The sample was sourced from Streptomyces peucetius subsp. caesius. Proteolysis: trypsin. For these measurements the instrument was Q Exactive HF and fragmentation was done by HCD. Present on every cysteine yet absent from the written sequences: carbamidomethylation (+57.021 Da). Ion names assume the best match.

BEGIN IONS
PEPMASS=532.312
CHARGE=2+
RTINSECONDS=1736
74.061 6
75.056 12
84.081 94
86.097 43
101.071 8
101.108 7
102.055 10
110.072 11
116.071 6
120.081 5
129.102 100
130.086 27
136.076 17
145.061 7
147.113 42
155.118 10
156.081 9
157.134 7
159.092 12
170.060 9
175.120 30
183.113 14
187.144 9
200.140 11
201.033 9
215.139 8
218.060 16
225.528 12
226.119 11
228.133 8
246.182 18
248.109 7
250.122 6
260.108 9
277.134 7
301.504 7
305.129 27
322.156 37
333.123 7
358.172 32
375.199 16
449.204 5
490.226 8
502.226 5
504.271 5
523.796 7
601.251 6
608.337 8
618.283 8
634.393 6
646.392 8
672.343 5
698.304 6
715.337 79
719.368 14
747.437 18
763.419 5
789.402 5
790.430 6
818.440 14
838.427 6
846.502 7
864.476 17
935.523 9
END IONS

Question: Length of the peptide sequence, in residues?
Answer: Peptide length = 10 residues.

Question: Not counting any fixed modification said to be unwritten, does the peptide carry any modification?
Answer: None.

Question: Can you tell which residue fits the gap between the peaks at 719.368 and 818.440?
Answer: Between the peaks lies a gap of 99.072, matching valine (V), for which the residue mass is 99.068.

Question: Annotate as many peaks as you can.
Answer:
74.06 immonium T
84.08 immonium K-NH3
101.11 a1
102.06 immonium E
120.08 immonium F
129.10 y1-H2O
130.09 y1-NH3
147.11 y1
183.11 b2-NH3
200.14 b2
246.18 y2
523.80 prec-NH3++
634.39 y6
719.37 b7
818.44 b8
864.48 y8
935.52 y9

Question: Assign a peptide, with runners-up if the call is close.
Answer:
1) KATEFAAVVK (confident)

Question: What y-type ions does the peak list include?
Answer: y1, y2, y6, y8 and y9.

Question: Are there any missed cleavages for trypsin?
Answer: 1 (after K1).

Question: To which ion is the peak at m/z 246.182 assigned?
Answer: The peak at m/z 246.182 is y2: the last 2 residues (VK), charge 1+.